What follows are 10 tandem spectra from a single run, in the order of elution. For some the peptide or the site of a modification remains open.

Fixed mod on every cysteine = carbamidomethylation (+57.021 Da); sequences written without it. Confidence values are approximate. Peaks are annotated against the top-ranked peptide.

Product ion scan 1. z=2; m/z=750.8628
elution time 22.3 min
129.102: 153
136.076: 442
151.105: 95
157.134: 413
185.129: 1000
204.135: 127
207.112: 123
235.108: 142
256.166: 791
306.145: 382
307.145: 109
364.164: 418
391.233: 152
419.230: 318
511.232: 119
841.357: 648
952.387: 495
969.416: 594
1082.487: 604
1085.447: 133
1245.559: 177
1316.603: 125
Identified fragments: none made
Peptide call: no reliable match

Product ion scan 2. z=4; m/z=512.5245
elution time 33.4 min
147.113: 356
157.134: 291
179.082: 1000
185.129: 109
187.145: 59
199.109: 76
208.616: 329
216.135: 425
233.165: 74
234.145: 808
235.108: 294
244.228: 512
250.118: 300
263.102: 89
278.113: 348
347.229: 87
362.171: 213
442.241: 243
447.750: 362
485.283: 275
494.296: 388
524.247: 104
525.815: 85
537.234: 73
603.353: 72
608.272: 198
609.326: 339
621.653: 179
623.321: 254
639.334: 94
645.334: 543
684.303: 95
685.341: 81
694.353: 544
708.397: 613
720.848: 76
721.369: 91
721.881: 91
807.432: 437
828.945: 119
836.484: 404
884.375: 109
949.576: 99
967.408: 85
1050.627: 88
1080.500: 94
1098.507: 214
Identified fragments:
ion	m/z
y1	147.113
y2-H2O	216.135
y2	234.145
y3	347.229
int(VDF)	362.171
y4	494.296
y9++	525.815
y5	609.326
y6	708.397
y14++	828.945
y7	836.484
y8	949.576
y9	1050.627
b9-H2O	1080.500
b9	1098.507
Peptide call: (+43.01)-IAYSKDFETLKVDFLSK 0.85

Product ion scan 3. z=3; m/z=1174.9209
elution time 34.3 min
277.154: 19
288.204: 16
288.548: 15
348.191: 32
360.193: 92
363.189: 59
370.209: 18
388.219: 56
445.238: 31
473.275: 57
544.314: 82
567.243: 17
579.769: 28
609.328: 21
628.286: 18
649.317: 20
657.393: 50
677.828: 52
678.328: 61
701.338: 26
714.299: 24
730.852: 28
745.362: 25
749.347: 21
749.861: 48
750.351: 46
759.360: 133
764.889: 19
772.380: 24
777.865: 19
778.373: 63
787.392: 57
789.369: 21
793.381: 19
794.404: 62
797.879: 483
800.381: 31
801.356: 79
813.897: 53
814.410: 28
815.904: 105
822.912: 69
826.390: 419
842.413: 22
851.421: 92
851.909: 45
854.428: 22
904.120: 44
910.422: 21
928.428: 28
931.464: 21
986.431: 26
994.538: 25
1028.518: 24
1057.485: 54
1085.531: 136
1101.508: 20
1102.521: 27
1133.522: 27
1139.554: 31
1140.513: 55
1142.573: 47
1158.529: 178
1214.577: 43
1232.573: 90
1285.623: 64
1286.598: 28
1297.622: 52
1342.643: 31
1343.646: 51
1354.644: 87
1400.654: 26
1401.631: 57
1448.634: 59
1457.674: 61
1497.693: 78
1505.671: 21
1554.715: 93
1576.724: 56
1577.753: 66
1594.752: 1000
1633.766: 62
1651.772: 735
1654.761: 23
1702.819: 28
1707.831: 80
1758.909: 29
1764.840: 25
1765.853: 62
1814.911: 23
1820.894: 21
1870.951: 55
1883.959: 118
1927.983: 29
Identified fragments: none made
Peptide call: no reliable match

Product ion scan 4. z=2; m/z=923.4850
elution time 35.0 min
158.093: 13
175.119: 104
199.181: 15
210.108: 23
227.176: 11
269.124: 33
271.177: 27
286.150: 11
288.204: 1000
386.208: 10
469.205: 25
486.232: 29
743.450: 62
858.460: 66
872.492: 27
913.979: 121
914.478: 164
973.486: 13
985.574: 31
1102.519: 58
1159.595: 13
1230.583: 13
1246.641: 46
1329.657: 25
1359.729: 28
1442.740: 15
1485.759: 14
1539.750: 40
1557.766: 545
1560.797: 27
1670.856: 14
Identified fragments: none made
Peptide call: no peptide assigned

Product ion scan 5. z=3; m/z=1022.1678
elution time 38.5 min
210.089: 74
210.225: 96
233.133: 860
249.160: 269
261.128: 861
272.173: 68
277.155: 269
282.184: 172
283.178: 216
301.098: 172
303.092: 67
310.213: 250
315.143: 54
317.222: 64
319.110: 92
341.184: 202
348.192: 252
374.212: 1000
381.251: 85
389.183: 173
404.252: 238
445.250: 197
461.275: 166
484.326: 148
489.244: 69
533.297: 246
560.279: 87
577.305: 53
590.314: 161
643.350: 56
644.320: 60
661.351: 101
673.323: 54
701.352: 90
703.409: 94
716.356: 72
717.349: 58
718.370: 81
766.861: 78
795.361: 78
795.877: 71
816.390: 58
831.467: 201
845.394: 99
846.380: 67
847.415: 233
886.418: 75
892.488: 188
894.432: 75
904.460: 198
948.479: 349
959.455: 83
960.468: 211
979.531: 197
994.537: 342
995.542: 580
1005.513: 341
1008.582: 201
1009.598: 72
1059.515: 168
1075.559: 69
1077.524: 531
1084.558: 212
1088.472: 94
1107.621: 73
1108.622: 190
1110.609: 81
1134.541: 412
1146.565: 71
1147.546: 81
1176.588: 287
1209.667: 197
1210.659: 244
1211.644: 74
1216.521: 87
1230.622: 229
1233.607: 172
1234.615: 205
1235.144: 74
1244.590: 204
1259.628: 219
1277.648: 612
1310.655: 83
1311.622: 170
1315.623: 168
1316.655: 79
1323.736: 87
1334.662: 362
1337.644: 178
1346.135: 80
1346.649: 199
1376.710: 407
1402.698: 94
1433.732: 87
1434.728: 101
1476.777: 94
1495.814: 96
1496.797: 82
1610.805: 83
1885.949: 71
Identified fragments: none made
Peptide call: no reliable match

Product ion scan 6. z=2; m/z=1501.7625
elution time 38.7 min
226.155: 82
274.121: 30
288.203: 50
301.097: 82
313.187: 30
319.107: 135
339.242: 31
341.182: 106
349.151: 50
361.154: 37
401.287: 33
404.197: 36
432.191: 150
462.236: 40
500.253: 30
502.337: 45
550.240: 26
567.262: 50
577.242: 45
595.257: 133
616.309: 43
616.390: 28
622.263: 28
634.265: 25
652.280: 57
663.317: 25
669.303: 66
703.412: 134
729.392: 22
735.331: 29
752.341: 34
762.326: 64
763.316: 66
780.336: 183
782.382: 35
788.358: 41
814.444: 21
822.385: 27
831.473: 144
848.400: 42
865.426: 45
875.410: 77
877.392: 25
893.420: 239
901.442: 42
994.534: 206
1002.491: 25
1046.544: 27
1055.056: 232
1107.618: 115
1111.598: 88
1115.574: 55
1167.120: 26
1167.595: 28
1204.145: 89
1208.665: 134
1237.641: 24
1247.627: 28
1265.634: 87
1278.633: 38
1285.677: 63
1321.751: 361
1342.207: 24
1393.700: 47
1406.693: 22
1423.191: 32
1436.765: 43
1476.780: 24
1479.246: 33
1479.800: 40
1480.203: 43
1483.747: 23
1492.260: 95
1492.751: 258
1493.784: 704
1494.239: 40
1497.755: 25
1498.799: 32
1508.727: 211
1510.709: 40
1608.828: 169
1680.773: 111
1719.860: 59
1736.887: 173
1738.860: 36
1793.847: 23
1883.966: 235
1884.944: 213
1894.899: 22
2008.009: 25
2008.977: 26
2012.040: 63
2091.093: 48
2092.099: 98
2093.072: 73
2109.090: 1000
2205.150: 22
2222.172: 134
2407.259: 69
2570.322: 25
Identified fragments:
ion	m/z
int(PK)	226.155
int(CL)	274.121
y2	288.203
b3-H2O	301.097
b3	319.107
int(LPK)	339.242
int(YGQ)	349.151
int(SCL)	361.154
y3	401.287
a4	404.197
b4	432.191
int(LYGQ)	462.236
y4	502.337
a5	567.262
b5-H2O	577.242
b5	595.257
int(PKFQD)	616.309
y5	616.390
b6-H2O	634.265
b6	652.280
y6	703.412
a7	752.341
b7-H2O	762.326
b7-NH3	763.316
b7	780.336
y7-NH3	814.444
y7	831.473
a8	865.426
b8-H2O	875.410
b8	893.420
y8	994.534
y18-NH3++	1046.544
y18++	1055.056
y9	1107.618
y19++	1111.598
y20-NH3++	1167.120
y21++	1204.145
y10	1208.665
a11	1237.641
b11-H2O	1247.627
b11	1265.634
y22++	1285.677
y11	1321.751
y23++	1342.207
b12	1393.700
y12	1436.765
y13-NH3	1476.780
p-H2O++	1492.260
p-NH3++	1492.751
y13	1493.784
b13	1508.727
y14	1608.828
b15	1680.773
y15-NH3	1719.860
y15	1736.887
b16	1793.847
y16	1883.966
b17	1894.899
b18	2008.009
y17	2012.040
y18-H2O	2091.093
y18-NH3	2092.099
y18	2109.090
y19-NH3	2205.150
y19	2222.172
y21	2407.259
y22	2570.322
Peptide call: ASCLYGQLPKFQDGDLTLYQSNTILR as its M+1 isotope 0.99

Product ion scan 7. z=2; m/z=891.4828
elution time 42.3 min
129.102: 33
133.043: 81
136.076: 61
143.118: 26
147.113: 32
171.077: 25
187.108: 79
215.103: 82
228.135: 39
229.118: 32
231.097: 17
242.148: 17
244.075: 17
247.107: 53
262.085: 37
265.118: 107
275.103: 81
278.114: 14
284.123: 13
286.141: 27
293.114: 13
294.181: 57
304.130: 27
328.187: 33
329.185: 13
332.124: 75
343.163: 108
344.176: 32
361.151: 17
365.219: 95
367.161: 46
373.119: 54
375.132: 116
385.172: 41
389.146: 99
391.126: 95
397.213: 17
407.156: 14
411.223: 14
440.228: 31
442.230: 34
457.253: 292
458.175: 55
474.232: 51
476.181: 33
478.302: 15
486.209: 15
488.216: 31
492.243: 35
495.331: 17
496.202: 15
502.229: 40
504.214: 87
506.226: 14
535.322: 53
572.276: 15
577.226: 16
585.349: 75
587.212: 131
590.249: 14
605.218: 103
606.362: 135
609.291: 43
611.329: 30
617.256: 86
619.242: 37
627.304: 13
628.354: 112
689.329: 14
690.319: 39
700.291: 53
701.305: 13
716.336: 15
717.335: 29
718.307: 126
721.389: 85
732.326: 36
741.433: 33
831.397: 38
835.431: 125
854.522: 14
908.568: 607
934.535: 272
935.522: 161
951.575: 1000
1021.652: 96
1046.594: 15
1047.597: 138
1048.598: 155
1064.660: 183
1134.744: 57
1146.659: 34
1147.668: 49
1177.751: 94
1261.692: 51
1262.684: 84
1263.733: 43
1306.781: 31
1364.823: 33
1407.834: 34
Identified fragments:
ion	m/z
imm C(cam)	133.043
a2	187.108
b2	215.103
int(TE)	231.097
int(CT-H2O)	244.075
int(CT)	262.085
int(CTE-H2O)	373.119
b3	375.132
int(CTE)	391.126
y4-NH3	440.228
y4	457.253
b4-H2O	458.175
b4	476.181
int(PLIK(+43.01))	495.331
int(CTEL)	504.214
a5	577.226
b5-H2O	587.212
b5	605.218
y5-NH3	611.329
y5	628.354
b6-H2O	700.291
b6	718.307
y6	741.433
b7	831.397
y7	854.522
y8	951.575
y9	1064.660
y10	1177.751
y11	1306.781
y12	1407.834
Peptide call: DVCTELLPLIK(+43.01)PQGR 0.90

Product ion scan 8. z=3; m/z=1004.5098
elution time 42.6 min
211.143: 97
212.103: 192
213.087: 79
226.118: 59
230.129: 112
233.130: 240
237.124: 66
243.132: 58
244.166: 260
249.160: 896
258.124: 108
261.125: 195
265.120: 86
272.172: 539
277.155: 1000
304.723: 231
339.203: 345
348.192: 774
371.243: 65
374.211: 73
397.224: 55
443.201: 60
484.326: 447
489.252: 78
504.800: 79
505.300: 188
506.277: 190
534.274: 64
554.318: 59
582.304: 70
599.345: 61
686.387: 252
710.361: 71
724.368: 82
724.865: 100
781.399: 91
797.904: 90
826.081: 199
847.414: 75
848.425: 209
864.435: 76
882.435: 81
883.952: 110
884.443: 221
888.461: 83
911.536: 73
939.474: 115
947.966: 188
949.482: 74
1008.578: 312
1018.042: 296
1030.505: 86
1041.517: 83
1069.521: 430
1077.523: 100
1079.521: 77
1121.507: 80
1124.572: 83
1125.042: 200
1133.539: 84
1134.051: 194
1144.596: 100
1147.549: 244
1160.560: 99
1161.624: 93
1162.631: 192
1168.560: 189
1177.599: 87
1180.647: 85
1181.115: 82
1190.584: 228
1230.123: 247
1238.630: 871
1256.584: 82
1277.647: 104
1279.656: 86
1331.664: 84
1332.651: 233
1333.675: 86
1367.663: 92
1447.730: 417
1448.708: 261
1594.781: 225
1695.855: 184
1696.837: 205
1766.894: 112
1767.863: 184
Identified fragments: none made
Peptide call: none found

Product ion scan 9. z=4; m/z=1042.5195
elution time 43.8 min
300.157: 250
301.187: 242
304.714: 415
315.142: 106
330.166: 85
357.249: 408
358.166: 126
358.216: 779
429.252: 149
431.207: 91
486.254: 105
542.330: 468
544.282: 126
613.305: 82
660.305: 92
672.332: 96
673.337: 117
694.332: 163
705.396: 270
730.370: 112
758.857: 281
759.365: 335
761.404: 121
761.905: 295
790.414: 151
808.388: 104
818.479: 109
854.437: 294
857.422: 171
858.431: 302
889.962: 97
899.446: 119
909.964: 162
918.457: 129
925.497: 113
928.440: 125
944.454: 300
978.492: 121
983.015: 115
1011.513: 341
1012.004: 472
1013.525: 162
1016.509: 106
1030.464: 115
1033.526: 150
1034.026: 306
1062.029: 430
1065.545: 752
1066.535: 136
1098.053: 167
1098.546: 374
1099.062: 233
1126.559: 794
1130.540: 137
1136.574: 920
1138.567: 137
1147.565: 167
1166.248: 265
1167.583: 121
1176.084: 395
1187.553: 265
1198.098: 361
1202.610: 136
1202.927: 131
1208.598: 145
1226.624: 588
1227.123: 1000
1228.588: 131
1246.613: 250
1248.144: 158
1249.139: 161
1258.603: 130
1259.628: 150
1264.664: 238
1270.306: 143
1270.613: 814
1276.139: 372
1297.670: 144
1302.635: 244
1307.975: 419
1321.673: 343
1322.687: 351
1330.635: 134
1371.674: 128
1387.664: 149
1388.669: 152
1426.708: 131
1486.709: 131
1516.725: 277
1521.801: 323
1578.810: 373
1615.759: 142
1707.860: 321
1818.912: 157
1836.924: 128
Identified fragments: none made
Peptide call: no confident match

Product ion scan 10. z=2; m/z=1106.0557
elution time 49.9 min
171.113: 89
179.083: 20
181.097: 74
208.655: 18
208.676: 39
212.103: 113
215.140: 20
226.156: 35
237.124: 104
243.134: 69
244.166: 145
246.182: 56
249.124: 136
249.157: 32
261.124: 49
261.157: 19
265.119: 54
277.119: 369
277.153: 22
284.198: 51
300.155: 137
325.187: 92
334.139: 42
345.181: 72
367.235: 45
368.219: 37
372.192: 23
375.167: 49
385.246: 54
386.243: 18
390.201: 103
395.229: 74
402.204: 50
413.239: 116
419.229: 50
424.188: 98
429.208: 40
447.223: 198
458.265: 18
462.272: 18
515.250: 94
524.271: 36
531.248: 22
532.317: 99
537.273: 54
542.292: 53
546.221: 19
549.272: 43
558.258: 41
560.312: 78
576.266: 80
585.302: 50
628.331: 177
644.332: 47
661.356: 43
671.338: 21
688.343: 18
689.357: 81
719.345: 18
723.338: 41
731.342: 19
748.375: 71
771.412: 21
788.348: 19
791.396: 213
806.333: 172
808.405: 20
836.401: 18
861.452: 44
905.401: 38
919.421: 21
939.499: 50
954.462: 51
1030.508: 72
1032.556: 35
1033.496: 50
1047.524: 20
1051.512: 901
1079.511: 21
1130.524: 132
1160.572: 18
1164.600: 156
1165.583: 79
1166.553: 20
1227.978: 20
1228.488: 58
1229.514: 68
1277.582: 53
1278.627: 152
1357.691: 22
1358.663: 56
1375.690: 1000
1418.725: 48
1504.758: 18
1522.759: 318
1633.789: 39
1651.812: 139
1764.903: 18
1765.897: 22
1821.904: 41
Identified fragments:
ion	m/z
int(LG)	171.113
int(PN)	212.103
int(EL-CO)	215.140
int(EL)	243.134
y2	246.182
a2	249.124
int(PY)	261.124
b2	277.119
int(LGL)	284.198
int(ELG)	300.155
y3-H2O	325.187
b3-H2O	372.192
b3	390.201
int(ELGL)	413.239
a4	419.229
int(PYY)	424.188
b4-H2O	429.208
b4	447.223
y5	515.250
a5	532.317
int(LPYY)	537.273
b5-H2O	542.292
b5	560.312
int(PNLPY)	585.302
y6	628.331
a6	661.356
b6-H2O	671.338
y12++	688.343
b6	689.357
y7	791.396
y8	954.462
b9-NH3	1030.508
y9-H2O	1033.496
b9	1047.524
y9	1051.512
y10	1164.600
y11	1278.627
y12-H2O	1357.691
y12-NH3	1358.663
y12	1375.690
y13-H2O	1504.758
y13	1522.759
y14-H2O	1633.789
y14	1651.812
y15	1764.903
y15 isotope	1765.897
y16	1821.904
Peptide call: FELGLEFPNLPYYIDGD(-18.01)VK 0.50; else FELGLEFPNLPYYID(-18.01)GDVK 0.40
The doubt is over which residue is modified.

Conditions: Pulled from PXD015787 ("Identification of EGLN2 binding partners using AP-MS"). The sample was prepared from Homo sapiens. The study seeks substrates of the prolyl hydroxylase EglN2 in triple negative breast cancer by trapping enzyme-substrate complexes with DMOG (plus hypoxia) treatment. GST-control or GST-EglN2 pull-downs from HIF-1α-depleted breast cancer cells, under normoxia or hypoxia + DMOG, were analysed by LC-MS/MS to find binding partners. The sample: material: cell lysate GST pull-down; extract: GST affinity purification, tryptic peptides. Proteins were subjected to digestion with trypsin. Fragment spectra were generated by HCD and measured on Q Exactive.